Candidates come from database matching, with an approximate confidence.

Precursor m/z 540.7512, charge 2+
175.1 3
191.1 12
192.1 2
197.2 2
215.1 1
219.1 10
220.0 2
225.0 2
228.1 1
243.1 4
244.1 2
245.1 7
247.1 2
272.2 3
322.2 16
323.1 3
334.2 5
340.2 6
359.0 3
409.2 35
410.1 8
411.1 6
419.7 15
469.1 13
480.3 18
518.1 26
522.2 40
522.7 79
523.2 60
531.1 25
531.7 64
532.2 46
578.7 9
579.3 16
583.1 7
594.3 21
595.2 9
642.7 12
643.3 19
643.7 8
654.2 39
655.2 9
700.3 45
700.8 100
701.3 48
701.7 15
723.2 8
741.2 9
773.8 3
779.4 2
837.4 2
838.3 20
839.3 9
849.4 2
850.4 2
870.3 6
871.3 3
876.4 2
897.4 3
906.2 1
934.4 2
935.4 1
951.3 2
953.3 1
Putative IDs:
  EIDENASFR | confident
Modifications: none; Molecular formula: C45H69N13O18; Calculated mass: 1079.4884 Da; Precursor error: -0.5 ppm; Intensity explained: 33%; Backbone bonds with an ion: 7 of 8; Species: Saccharomyces cerevisiae; Stretches of unproven order: E1-I2
Marked peaks: 531.7 is parent-H2O²⁺, 654.2 is b6-H2O, 409.2 is y3, 594.3 is y5, 838.3 is y7, 480.3 is y4, 322.2 is y2, 419.7 is y7²⁺, 469.1 is b4-H2O, 595.2 is y5 13C, 839.3 is y7 13C, 741.2 is b7-H2O, 410.1 is y3 13C, 723.2 is y6, 583.1 is b5-H2O, 340.2 is b3-H2O, 243.1 is b2, 175.1 is y1, 225.0 is b2-H2O, 934.4 is y8-NH3, 215.1 is a2, 935.4 is y8-NH3 13C

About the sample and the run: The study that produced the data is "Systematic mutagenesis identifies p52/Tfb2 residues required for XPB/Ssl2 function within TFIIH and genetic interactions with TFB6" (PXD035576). In terms of species, the sample is from Saccharomyces cerevisiae. Experimental condition: material: Rad3-protein A immunoprecipitate (TFIIH) from whole-cell extract; medium: CSM minus leucine; extract: IgG pull-down, TEV elution, trypsin digest. Digest: trypsin. Which instrument? Orbitrap Eclipse. The fragment scans are low resolution (about ±0.5 m/z).